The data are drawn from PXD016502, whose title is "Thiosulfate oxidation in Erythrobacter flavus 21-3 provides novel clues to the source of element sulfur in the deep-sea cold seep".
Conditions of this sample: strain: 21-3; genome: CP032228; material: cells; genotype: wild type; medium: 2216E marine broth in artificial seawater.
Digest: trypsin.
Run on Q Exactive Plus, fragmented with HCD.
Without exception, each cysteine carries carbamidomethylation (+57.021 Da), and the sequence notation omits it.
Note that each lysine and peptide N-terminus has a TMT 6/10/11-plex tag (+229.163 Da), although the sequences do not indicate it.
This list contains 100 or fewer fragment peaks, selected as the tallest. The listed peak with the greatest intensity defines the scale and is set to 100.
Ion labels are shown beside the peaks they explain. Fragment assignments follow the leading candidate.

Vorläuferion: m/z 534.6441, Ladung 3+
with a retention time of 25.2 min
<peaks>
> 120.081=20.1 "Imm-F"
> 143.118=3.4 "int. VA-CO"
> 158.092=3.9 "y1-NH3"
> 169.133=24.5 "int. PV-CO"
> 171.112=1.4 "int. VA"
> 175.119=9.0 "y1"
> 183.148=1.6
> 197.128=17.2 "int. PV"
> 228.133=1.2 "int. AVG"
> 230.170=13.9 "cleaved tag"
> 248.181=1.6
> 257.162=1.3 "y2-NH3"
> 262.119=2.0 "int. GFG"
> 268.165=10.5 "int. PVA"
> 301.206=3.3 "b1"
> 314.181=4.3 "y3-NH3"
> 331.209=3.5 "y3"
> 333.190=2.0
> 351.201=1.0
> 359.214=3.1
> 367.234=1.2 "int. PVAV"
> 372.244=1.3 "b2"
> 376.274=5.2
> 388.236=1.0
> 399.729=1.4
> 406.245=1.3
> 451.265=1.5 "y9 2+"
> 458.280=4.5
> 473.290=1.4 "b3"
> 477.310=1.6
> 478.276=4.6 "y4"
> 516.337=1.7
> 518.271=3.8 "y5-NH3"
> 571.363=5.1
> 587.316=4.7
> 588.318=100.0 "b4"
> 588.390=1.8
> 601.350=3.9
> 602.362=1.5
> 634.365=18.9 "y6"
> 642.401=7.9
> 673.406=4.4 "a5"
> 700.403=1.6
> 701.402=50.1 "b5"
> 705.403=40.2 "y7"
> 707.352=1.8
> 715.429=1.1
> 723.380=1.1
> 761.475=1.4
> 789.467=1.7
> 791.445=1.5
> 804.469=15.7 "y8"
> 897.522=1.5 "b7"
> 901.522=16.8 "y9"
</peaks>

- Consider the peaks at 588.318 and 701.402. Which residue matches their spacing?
  Peak-to-peak difference 113.084; matches leucine or isoleucine (L/I), residue mass 113.084.

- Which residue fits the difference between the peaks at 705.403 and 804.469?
  The gap comes to 99.066. The residue that fits is valine (V), residue mass 99.068.

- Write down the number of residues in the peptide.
  Number of residues: 14.

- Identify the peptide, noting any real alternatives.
  - AATDIPVAVGFGVR: 0.99